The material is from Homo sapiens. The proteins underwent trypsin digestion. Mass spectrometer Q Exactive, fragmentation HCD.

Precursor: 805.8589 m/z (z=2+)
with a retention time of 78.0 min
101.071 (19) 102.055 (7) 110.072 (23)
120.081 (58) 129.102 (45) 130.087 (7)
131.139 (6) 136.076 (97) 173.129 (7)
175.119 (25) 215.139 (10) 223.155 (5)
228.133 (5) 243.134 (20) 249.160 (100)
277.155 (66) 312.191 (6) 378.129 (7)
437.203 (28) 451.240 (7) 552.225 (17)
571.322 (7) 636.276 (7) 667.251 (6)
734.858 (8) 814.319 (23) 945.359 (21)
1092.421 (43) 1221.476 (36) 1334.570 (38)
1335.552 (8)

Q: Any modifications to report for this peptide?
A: None.

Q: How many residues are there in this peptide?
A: The peptide is 12 residues long.

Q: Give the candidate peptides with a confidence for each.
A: LYLEFMFDDMMR
ID confidence: 99%

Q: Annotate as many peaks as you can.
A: 175.119 -> y1; 437.203 -> y3; 552.225 -> y4; 667.251 -> y5; 814.319 -> y6; 945.359 -> y7; 1092.421 -> y8; 1221.476 -> y9; 1334.570 -> y10; 277.155 -> b2; 249.160 -> a2; 215.139 -> internal LE-28; 243.134 -> internal LE; 378.129 -> internal FDD; 102.055 -> immonium E; 120.081 -> immonium F; 136.076 -> immonium Y

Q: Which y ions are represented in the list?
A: y1, y3, y4, y5, y6, y7, y8, y9 and y10.

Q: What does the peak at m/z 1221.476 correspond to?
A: m/z 1221.476 is identified as y9, representing the last 9 residues (EFMFDDMMR), charge 1+.

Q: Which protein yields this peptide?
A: LIM domain-binding protein 1 (LDB1, Q86U70), residues 182 to 193.

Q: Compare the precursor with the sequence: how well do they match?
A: m/z calculated: 805.8562. Resulting error: +3.3 ppm.